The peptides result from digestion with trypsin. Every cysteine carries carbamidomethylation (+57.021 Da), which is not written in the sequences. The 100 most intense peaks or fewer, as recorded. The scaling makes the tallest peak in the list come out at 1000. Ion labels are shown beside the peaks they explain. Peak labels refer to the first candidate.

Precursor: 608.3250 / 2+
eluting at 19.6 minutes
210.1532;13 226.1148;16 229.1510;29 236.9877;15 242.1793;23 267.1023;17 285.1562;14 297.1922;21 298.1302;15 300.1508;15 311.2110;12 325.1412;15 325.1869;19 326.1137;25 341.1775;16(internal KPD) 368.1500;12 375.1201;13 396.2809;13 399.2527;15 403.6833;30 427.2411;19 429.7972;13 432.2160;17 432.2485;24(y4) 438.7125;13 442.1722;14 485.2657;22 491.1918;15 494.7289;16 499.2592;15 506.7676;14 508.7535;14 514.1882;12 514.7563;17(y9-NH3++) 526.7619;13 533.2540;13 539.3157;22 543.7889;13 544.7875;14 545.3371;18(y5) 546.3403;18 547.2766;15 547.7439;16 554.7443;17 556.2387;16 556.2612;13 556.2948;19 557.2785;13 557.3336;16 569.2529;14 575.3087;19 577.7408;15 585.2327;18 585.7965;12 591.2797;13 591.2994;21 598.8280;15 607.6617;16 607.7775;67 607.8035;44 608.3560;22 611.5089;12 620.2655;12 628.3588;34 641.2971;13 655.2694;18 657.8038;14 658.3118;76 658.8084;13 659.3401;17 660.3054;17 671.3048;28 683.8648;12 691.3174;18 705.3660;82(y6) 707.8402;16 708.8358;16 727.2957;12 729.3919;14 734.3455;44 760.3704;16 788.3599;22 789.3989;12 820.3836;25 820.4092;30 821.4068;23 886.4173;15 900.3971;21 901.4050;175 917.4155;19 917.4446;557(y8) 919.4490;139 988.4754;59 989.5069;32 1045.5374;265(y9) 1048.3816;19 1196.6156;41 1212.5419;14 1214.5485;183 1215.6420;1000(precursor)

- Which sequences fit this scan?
  GIKPDCIISGR (99%)

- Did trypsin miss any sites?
  Missed cleavages: none.

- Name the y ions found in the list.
  y4, y5, y6, y8 and y9.

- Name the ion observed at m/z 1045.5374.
  You are looking at y9 at m/z 1045.5374, which corresponds to the last 9 residues (KPDCIISGR), charge 1+.

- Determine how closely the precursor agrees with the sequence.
  Computed m/z 608.3293, giving -7.1 ppm error.